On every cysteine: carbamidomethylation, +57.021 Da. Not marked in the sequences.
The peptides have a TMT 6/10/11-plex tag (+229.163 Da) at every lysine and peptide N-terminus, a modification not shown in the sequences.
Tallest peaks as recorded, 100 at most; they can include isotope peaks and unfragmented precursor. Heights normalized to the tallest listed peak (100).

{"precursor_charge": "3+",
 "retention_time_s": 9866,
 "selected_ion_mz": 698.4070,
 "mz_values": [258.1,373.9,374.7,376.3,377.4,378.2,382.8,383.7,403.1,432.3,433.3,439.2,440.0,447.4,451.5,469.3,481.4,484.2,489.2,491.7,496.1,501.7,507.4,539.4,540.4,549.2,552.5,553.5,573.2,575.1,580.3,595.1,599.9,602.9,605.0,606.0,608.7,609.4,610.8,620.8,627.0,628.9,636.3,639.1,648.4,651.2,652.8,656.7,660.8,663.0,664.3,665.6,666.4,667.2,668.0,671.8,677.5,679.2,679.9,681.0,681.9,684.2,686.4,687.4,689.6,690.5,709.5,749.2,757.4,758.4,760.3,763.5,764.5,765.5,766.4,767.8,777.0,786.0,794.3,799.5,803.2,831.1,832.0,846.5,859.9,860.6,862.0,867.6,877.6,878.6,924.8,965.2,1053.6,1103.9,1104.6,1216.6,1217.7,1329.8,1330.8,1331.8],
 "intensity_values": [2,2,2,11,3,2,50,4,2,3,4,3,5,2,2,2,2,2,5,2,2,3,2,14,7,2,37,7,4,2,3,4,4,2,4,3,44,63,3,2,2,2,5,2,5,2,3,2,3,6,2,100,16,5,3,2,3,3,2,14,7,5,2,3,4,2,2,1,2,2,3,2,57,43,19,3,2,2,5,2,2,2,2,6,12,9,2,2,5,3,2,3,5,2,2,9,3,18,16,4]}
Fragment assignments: y1 +K at 376.3; y3 +M(+15.99)L at 636.3; y4 +Q at 764.5; y4(2+) at 382.8; y5 +L at 877.6; b8(2+) at 552.5; b9 +I at 1216.6; b10 +L at 1329.8; b10(2+) at 665.6; b13(2+) +QM(+15.99)L at 859.9; b9(2+) or y8(2+) at 608.7; y5-NH3 or b6-H2O at 860.6; y1 iso1 at 377.4; b9 iso1 at 1217.7
Match: SLLGYDPQILQM(+15.99)LK
Estimated confidence: 95%
Elemental formula: C90[13C]8H163N19[15N]2O26S
Precursor mass error: -0.8 ppm
Bond coverage: 5 of 13

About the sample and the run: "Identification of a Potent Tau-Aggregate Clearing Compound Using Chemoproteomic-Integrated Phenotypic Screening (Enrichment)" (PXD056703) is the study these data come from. Sampled organism(s): Homo sapiens. The sample: strain: SH-SY5Y; material: cell lysate; extract: streptavidin enrichment of probe-labelled proteins. Proteolysis: trypsin. Acquisition details: instrument Orbitrap Fusion Lumos, fragmentation CID. Expect fragment mass errors of up to 0.5 m/z.